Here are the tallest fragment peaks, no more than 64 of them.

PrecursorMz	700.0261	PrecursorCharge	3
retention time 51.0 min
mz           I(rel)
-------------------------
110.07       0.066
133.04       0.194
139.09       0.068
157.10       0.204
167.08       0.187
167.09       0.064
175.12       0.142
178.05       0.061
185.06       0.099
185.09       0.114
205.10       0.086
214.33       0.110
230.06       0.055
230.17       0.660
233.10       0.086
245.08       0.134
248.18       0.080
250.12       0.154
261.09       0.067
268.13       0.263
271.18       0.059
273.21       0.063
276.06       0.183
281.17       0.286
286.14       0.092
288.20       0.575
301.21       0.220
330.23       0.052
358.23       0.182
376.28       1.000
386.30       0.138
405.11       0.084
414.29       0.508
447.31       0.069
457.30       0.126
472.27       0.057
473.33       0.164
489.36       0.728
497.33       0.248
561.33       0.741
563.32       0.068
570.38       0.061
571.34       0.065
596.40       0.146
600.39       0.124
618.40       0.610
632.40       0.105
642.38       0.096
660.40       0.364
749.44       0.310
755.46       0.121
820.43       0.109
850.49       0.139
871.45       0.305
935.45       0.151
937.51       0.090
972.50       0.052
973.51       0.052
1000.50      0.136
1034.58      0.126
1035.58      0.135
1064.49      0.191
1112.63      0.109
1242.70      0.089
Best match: (tmt)-AIM(ox)VC(cam)DEPSTMELK(tmt)
Confidence: very strong, 99%
Chemical formula: C83[13C]8H154N18[15N]2O29S3; Calculated monoisotopic mass: 2097.0562 Da; Bonds covered: 12 of 13; Measured neutral mass: 2097.056 Da
Fragment ions:
- y(1) +K(tmt), 376.28
- y(2) +L, 489.36
- y(3) +E, 618.40
- y(4) +M, 749.44
- y(5) +T, 850.49
- y(7) +PS, 1034.58
- b(1) +(tmt)-A, 301.21
- b(2) +I, 414.29
- b(3) +M(ox), 561.33
- b(4) +V, 660.40
- b(5) +C(cam), 820.43
- b(6) +D, 935.45
- b(7) +E, 1064.49
- y(3)-H2O, 600.39
- b(3)-CH4SO, 497.33
- b(4)-CH4SO, 596.40
- b(6)-CH4SO, 871.45
- b(7)-CH4SO, 1000.50
- a(1), 273.21
- a(2), 386.30
- a(4), 632.40
- int PS-CO, 157.10
- int PS-H2O, 167.08
- int PS, 185.09
- int TM-CO, 205.10
- int TM, 233.10
- int DE, 245.08
- int ME, 261.09
- int PST-H2O, 268.13
- int C(cam)D, 276.06
- int PST, 286.14
- int C(cam)DE, 405.11
- imm(C(cam)), 133.04
- tag ion, 230.17
- y(7) 13C, 1035.58

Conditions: The digesting enzyme was trypsin.